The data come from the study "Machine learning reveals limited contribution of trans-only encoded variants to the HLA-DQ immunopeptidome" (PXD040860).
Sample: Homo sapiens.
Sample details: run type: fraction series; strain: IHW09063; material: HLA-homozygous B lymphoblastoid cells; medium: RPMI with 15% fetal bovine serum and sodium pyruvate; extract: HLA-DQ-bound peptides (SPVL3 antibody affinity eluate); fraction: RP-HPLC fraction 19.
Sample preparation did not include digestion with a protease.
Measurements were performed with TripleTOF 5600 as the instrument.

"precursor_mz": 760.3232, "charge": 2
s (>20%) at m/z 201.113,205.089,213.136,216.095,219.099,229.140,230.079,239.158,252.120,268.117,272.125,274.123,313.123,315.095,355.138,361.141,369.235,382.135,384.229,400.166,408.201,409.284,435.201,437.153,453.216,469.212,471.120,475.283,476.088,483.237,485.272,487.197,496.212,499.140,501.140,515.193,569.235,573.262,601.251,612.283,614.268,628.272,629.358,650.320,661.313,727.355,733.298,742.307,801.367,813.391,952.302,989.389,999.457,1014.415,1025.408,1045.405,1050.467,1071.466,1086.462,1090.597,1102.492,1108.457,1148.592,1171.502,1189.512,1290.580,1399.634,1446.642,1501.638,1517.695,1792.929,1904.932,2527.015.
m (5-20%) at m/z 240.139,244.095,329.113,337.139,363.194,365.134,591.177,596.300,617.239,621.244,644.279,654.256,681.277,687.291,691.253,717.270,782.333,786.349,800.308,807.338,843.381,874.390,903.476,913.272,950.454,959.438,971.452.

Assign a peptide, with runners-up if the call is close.
* DNTSLDDFHVNGGE 99%

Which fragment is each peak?
ion	m/z
y2+ +GE	205.09
y6+	612.28
y8+ +DF	874.39
y9+ +D	989.39
y10+ +L	1102.49
y11+ +S	1189.51
y12+ +T	1290.58
b2+ +DN	230.08
b9+	1045.41
y3-H2O+	244.10
y7-NH3+	742.31
y11-H2O+	1171.50
b3-H2O+	313.12
b4-H2O+	400.17
b6-H2O+	628.27
b11-NH3++	621.24
int. HVNG	408.20
int. DDFH	515.19

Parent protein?
Tumor necrosis factor ligand superfamily member 4 (TNFSF4, P23510), residues 156 to 169.

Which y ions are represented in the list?
y2, y6, y8, y9, y10, y11 and y12.

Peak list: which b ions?
b2 and b9.